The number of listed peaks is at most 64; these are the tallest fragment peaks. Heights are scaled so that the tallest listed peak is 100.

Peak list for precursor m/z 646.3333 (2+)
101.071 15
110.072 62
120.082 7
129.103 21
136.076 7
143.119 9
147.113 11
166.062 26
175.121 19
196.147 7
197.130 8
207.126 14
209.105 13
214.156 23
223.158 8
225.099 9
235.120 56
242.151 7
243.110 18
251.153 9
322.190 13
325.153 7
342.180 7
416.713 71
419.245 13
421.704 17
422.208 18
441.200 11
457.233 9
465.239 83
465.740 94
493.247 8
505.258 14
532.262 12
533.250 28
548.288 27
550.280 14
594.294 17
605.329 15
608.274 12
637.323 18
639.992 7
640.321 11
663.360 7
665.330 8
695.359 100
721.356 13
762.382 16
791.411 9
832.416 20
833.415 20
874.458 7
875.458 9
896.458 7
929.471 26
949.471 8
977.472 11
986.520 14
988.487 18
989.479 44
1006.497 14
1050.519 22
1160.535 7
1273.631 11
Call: QITDLLDAAGM(ox)K
Estimated probability: 90%
Modifications: oxidation on M11; Calculated mass: 1290.6490 Da; Intensity explained: 16%; Bonds covered: 7 of 11; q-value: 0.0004; Observed mass: 1290.652 Da; Order not shown by the fragments: Q1-I2, D4-L5, A9-M11
Peak assignments:
101.071  a1
129.103  y1-H2O
147.113  y1
214.156  a2
242.151  b2
422.208  y4
441.200  b4-NH3
493.247  y5
608.274  y6
637.323  parent-H2O 2+
721.356  y7
949.471  y9
986.520  y10-CH4SO
1050.519  y10
Another precursor seems to contribute: QNVAHLLDDPHFELMR [z=3] - y1 175.121, b2 243.110, b3 342.180, y3 419.245, y4 548.288, b5 550.280, b6 663.360, y5 695.359, y6 832.416, y7 929.471, b9 1006.497

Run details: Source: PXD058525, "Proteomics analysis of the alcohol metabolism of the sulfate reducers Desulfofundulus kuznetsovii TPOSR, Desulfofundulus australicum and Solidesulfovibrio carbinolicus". Sample details: material: cells; genotype: wild type; treatment: electron donor: methanol; dose: 20 mM; medium: sulfate basal medium with cobalt and vitamin B12; time: mid-exponential phase. Digest: trypsin. Instrument: Orbitrap Exploris 480 (fragmentation by HCD).